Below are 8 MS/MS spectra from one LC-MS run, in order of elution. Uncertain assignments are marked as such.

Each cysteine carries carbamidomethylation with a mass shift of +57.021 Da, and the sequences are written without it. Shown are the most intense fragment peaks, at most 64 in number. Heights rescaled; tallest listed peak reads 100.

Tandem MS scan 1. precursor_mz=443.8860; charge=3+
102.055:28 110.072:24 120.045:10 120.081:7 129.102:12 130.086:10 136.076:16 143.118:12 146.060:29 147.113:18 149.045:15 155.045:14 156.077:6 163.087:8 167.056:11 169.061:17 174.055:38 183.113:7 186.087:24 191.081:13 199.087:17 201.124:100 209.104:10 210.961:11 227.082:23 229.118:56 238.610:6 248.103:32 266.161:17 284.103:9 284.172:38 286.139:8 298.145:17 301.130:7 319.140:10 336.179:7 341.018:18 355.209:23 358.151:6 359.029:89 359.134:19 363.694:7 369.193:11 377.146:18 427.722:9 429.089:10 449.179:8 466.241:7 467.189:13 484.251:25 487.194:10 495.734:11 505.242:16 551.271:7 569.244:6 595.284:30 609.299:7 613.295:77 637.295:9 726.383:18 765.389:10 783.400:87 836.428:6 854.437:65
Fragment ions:
* 102.055 = Imm-E
* 110.072 = Imm-H
* 129.102 = y1-H2O
* 130.086 = y1-NH3
* 147.113 = y1
* 201.124 = a2
* 209.104 = internal AH
* 229.118 = b2
* 248.103 = internal GW[+3.9949]
* 266.161 = y2-H2O
* 284.172 = y2
* 286.139 = b3
* 298.145 = y5-H2O++
* 319.140 = internal GW[+3.9949]A
* 355.209 = y3
* 359.134 = internal EGW[+3.9949]-H2O
* 363.694 = y6++
* 377.146 = internal EGW[+3.9949]
* 427.722 = y8++
* 466.241 = y4-H2O
* 467.189 = internal EEAH
* 484.251 = y4
* 551.271 = y10++
* 595.284 = y5-H2O
* 613.295 = y5
* 726.383 = y6
* 765.389 = y7-H2O
* 783.400 = y7
* 836.428 = y8-H2O
* 854.437 = y8
Best hit: VEGW[+3.9949]AGIEEAHK
Reliability: 90%
Theoretical neutral mass: 1328.6361 Da | From protein: Inorganic pyrophosphatase (ppa, Q0KDM7)

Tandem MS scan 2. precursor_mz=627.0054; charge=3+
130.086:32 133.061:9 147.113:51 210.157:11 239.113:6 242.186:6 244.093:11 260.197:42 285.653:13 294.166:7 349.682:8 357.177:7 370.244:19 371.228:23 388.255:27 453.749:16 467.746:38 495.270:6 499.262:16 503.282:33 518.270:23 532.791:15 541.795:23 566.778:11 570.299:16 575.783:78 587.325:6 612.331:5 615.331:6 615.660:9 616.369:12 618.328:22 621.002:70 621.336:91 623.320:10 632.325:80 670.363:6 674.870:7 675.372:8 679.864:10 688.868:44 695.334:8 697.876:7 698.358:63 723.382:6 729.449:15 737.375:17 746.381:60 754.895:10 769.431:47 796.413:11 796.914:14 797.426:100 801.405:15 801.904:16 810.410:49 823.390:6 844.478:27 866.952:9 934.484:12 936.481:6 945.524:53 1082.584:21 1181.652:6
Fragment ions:
* 130.086 = y1-NH3
* 147.113 = y1
* 239.113 = internal HT
* 242.186 = y2-H2O
* 244.093 = internal N[+0.9840]Q
* 260.197 = y2
* 285.653 = b5++
* 349.682 = b6++
* 357.177 = internal LN[+0.9840]Q
* 370.244 = y3-H2O
* 371.228 = y3-NH3
* 388.255 = y3
* 467.746 = b8++
* 499.262 = b4
* 503.282 = y4
* 518.270 = b9++
* 532.791 = y9-H2O++
* 541.795 = y9++
* 566.778 = b10-H2O++
* 570.299 = b5
* 575.783 = b10++
* 616.369 = y5
* 621.002 = precursor-H2O+++
* 621.336 = precursor-NH3+++
* 623.320 = b11-H2O++
* 632.325 = b11++
* 670.363 = a6
* 679.864 = b12-H2O++
* 688.868 = b12++
* 698.358 = b6
* 729.449 = y6
* 737.375 = b13-H2O++
* 746.381 = b13++
* 769.431 = a7
* 797.426 = b7
* 801.405 = b14-H2O++
* 801.904 = b14-NH3++
* 810.410 = b14++
* 844.478 = y7
* 866.952 = b15++
* 934.484 = b8
* 945.524 = y8
* 1082.584 = y9
* 1181.652 = y10
Best hit: REVNAQVHTDLLN[+0.9840]QLK
Reliability: 99%
Theoretical neutral mass: 1877.9959 Da | From protein: ATP synthase subunit b (atpF, Q0K5M3)

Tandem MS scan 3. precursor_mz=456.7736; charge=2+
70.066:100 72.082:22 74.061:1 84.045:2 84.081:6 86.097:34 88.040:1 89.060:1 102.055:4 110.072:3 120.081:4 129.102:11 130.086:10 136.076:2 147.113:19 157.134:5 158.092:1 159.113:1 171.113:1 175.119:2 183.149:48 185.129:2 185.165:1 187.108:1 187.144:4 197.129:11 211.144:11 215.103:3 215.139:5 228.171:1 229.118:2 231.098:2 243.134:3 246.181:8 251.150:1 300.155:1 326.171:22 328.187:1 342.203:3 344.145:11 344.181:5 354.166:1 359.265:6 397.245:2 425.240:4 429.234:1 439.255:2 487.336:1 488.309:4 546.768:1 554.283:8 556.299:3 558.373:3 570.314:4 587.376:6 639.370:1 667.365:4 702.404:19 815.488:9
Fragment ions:
* 70.066 = Imm-P
* 72.082 = Imm-V
* 84.045 = Imm-E-H2O
* 84.081 = Imm-K-NH3
* 86.097 = Imm-L/I
* 88.040 = Imm-D
* 102.055 = Imm-E
* 129.102 = y1-H2O
* 130.086 = y1-NH3
* 147.113 = y1
* 183.149 = a2
* 187.108 = internal DV-CO
* 211.144 = b2
* 215.103 = internal DV
* 215.139 = internal EL-CO
* 228.171 = y2-H2O
* 229.118 = internal LD
* 243.134 = internal EL
* 246.181 = y2
* 326.171 = b3
* 328.187 = internal LDV
* 342.203 = internal VEL
* 344.145 = internal DVE
* 359.265 = y3
* 397.245 = a4
* 425.240 = b4
* 488.309 = y4
* 554.283 = b5
* 587.376 = y5
* 639.370 = a6
* 667.365 = b6
* 702.404 = y6
* 815.488 = y7
Best hit: PLDVELVK
Reliability: 99%
Theoretical neutral mass: 911.5328 Da | From protein: 1-deoxy-D-xylulose-5-phosphate synthase (dxs, Q0K860)

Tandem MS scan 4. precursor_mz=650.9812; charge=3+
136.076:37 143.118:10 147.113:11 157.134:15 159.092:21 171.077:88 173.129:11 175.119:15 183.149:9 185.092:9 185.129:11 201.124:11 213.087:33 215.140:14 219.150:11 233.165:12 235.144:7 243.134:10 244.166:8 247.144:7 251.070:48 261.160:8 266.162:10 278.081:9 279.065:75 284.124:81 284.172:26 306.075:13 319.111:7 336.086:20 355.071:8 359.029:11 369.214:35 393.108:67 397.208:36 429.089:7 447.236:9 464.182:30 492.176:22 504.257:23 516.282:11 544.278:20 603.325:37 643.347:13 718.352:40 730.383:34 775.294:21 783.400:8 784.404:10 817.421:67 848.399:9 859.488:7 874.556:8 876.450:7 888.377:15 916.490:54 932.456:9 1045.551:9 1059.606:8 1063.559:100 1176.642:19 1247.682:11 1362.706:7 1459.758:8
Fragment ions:
* 136.076 = Imm-Y
* 147.113 = y1
* 157.134 = internal AI-CO
* 185.092 = internal PD-CO
* 185.129 = internal AI
* 213.087 = internal PD
* 219.150 = internal FV-CO
* 233.165 = internal IF-CO
* 247.144 = internal FV
* 251.070 = a2
* 261.160 = internal IF
* 266.162 = y2-H2O
* 278.081 = internal M[+31.9898]GG
* 279.065 = b2
* 284.124 = internal PDA
* 284.172 = y2
* 336.086 = b3
* 393.108 = b4
* 397.208 = internal PDAI
* 447.236 = y3
* 464.182 = a5
* 492.176 = b5
* 504.257 = y4
* 544.278 = internal PDAIF
* 603.325 = y5
* 643.347 = internal PDAIFV
* 718.352 = y6
* 730.383 = y13++
* 775.294 = b8
* 817.421 = y7
* 888.377 = b9
* 916.490 = y8
* 1045.551 = y9-H2O
* 1063.559 = y9
* 1176.642 = y10
* 1247.682 = y11
* 1362.706 = y12
* 1459.758 = y13
Best hit: DM[+31.9898]GGVPDAIFVVDVGYHK
Reliability: 90%
Theoretical neutral mass: 1949.9193 Da | From protein: Small ribosomal subunit protein uS2 (rpsB, Q0KA16)

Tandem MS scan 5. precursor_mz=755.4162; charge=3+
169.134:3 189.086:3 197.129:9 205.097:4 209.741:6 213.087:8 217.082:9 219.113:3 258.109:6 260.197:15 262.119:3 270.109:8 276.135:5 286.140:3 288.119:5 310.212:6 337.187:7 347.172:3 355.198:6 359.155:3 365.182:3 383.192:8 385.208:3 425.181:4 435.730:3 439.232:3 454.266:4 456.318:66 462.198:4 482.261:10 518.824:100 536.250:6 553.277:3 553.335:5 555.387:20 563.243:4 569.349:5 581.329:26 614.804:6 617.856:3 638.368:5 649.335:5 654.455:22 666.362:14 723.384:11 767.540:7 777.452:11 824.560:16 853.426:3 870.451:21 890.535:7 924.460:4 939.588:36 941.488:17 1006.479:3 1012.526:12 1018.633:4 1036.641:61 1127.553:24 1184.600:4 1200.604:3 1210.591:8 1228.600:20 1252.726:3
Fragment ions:
* 169.134 = internal VP-CO
* 189.086 = internal DT-CO
* 197.129 = internal VP
* 205.097 = internal GF
* 213.087 = internal PN[+0.9840]
* 217.082 = internal DT
* 219.113 = internal FA
* 258.109 = internal AAD
* 260.197 = y2
* 262.119 = internal FN
* 270.109 = internal PN[+0.9840]G
* 276.135 = internal GFA
* 286.140 = internal N[+0.9840]GL
* 288.119 = internal ADT
* 310.212 = internal PVI
* 347.172 = internal GFAA
* 359.155 = internal AADT
* 383.192 = internal PN[+0.9840]GL
* 385.208 = internal N[+0.9840]GLV
* 425.181 = internal YFN
* 435.730 = b7++
* 439.232 = b3
* 456.318 = y4
* 482.261 = internal PN[+0.9840]GLV
* 518.824 = y10++
* 536.250 = b4-NH3
* 553.277 = b4
* 555.387 = y5
* 569.349 = y11++
* 581.329 = internal PN[+0.9840]GLVV
* 614.804 = b11++
* 617.856 = y12-H2O++
* 638.368 = a5
* 649.335 = b5-NH3
* 654.455 = y6
* 666.362 = b5
* 723.384 = b6
* 767.540 = y7
* 824.560 = y8
* 853.426 = b7-NH3
* 870.451 = b7
* 924.460 = b8-NH3
* 939.588 = y9
* 941.488 = b8
* 1012.526 = b9
* 1036.641 = y10
* 1127.553 = b10
* 1200.604 = a11
* 1210.591 = b11-H2O
* 1228.600 = b11
* 1252.726 = y12
Best hit: KYFNIGFAADTPN[+0.9840]GLVVPVIK
Reliability: 99%
Theoretical neutral mass: 2263.2253 Da

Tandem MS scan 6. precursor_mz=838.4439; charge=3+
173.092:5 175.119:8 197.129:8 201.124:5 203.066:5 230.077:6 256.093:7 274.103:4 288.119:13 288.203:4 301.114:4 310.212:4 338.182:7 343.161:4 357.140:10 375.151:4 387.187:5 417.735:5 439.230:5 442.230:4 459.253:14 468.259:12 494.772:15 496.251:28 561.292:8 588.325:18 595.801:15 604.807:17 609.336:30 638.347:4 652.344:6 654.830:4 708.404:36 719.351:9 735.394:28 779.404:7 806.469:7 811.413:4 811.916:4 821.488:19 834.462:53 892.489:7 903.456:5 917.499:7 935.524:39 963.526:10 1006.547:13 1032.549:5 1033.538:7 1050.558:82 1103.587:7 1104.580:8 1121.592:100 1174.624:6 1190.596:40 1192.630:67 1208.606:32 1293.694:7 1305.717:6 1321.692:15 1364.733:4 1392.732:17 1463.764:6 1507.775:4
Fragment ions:
* 173.092 = internal TA
* 175.119 = y1
* 201.124 = internal VT
* 203.066 = internal DS
* 230.077 = internal N[+0.9840]N
* 256.093 = internal ADS-H2O
* 274.103 = internal ADS
* 288.119 = internal TAD
* 301.114 = internal AN[+0.9840]N
* 338.182 = y2
* 343.161 = internal N[+0.9840]NI
* 375.151 = internal TADS
* 387.187 = internal VTAD
* 417.735 = b7++
* 439.230 = y3
* 442.230 = internal N[+0.9840]NIV
* 459.253 = b8-H2O++
* 468.259 = b8++
* 494.772 = b9-H2O++
* 496.251 = y4
* 561.292 = b10++
* 588.325 = b5
* 595.801 = b11-H2O++
* 604.807 = b11++
* 609.336 = y5
* 652.344 = b12-H2O++
* 708.404 = y6
* 735.394 = b6
* 806.469 = a7
* 821.488 = y7
* 834.462 = b7
* 903.456 = b17++
* 917.499 = b8-H2O
* 1006.547 = b9
* 1032.549 = y9-H2O
* 1033.538 = y9-NH3
* 1050.558 = y9
* 1103.587 = y10-H2O
* 1174.624 = y11-H2O
* 1190.596 = b11-H2O
* 1192.630 = y11
* 1208.606 = b11
* 1293.694 = a12
* 1305.717 = y12
* 1321.692 = b12
* 1364.733 = a13
* 1392.732 = b13
* 1463.764 = b14
* 1507.775 = y14
Best hit: RNLGFFVTADSLAAN[+0.9840]NIVLGTYR
Reliability: 70%
Lower-ranked matches: RNLGFFVTADSLAANN[+0.9840]IVLGTYR (25%)
Positional isomers that this scan does not fully resolve.
From protein: Ribonucleoside-diphosphate reductase subunit beta (nrdB, Q0K6R2)

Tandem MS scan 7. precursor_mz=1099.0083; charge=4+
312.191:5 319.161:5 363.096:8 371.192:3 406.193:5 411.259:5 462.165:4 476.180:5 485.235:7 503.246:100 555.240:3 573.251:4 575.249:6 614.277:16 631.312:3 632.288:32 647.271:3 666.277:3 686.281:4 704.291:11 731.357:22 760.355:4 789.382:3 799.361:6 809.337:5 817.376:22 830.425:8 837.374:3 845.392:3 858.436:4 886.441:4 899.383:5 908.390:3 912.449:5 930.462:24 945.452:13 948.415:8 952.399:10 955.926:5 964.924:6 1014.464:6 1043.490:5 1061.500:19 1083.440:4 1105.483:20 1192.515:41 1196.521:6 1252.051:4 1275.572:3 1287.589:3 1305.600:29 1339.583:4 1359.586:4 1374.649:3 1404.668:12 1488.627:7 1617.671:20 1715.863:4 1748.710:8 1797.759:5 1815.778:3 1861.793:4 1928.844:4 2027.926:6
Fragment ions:
* 312.191 = internal PTL
* 319.161 = y3
* 363.096 = internal SCD
* 371.192 = b4
* 406.193 = y4
* 411.259 = internal PTLV
* 462.165 = internal SCDV
* 476.180 = internal LSCD
* 485.235 = y5-H2O
* 503.246 = y5
* 555.240 = b6-H2O
* 573.251 = b6
* 614.277 = y6-H2O
* 632.288 = y6
* 666.277 = internal PFYEE
* 686.281 = b7-H2O
* 704.291 = b7
* 731.357 = y7
* 789.382 = a8
* 799.361 = b8-H2O
* 817.376 = b8
* 830.425 = y8
* 858.436 = y16++
* 912.449 = b9-H2O
* 930.462 = b9
* 945.452 = y9
* 1043.490 = b10-H2O
* 1061.500 = b10
* 1105.483 = y10
* 1192.515 = y11
* 1287.589 = y12-H2O
* 1305.600 = y12
* 1339.583 = b24++
* 1404.668 = y13
* 1715.863 = y16
Best hit: GIEASDMLLMPDSN[+0.9840]TAHIDPFYEEPTLVLSCDVVEPSDGK
Reliability: 70%

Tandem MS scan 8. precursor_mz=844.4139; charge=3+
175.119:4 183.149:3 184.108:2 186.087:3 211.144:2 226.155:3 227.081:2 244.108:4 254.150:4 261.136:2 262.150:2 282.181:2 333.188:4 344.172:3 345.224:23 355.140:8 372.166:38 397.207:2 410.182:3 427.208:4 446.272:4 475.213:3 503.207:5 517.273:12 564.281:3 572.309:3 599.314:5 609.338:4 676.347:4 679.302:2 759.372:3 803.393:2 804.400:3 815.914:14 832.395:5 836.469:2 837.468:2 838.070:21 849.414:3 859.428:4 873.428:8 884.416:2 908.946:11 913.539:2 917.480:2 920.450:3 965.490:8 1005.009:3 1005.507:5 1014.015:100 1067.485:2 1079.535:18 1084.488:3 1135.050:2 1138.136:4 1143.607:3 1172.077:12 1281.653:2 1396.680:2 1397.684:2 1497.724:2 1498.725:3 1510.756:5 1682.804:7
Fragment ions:
* 175.119 = y1
* 183.149 = internal PL-CO
* 186.087 = internal GQ
* 211.144 = internal PL
* 244.108 = b2
* 282.181 = internal PLA
* 344.172 = a3
* 345.224 = y3
* 355.140 = b3-NH3
* 372.166 = b3
* 397.207 = internal PLAD
* 475.213 = a4
* 503.207 = b4
* 517.273 = y5
* 572.309 = y10++
* 759.372 = y13++
* 815.914 = y14++
* 838.070 = precursor-NH3+++
* 873.428 = y15++
* 908.946 = y16++
* 965.490 = y17++
* 1005.009 = y18-H2O++
* 1005.507 = y18-NH3++
* 1014.015 = y18++
* 1079.535 = y19++
* 1084.488 = b19-NH3++
* 1135.050 = y20-NH3++
* 1143.607 = y10
* 1172.077 = y21++
Best hit: WGQMPLADLMQDILREDGDIGR with an M+2 precursor
Reliability: 99%
Theoretical neutral mass: 2528.2152 Da

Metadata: Sample origin: Cupriavidus necator H16. Enzymatic digestion was performed using trypsin. Instrument used: Q Exactive HF. Fragmentation used: HCD.